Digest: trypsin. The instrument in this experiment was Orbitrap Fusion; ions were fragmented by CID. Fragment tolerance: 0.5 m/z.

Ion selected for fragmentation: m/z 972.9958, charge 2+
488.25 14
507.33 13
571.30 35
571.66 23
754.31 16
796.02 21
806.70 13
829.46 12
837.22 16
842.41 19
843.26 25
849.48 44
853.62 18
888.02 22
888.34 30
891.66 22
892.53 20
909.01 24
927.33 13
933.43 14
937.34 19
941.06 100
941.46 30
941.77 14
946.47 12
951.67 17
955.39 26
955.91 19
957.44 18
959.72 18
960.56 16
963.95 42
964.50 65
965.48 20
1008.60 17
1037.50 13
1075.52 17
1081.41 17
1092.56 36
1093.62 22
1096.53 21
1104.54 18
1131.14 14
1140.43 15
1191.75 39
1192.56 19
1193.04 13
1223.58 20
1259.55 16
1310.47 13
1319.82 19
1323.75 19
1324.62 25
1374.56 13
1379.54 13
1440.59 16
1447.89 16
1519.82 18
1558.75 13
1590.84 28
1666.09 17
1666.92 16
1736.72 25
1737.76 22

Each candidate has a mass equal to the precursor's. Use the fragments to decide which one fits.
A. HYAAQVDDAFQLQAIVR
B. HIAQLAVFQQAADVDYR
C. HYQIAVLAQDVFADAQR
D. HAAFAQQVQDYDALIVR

It's D: HAAFAQQVQDYDALIVR.

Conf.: 99%
Explained peaks: 571.30 [y_5], 754.31 [b_7], 849.48 [y_7], 853.62 [b_8], 946.47 [y_8-H2O], 963.95 [precursor-H2O++], 964.50 [y_8], 965.48 [y_8 isotope], 1075.52 [y_9-NH3], 1092.56 [y_9], 1093.62 [y_9 isotope], 1096.53 [b_10], 1191.75 [y_10], 1192.56 [y_10 isotope], 1259.55 [b_11], 1319.82 [y_11], 1374.56 [b_12], 1447.89 [y_12], 1558.75 [b_14], 1666.09 [y_14], 1666.92 [y_14 isotope], 1736.72 [y_15], 1737.76 [y_15 isotope]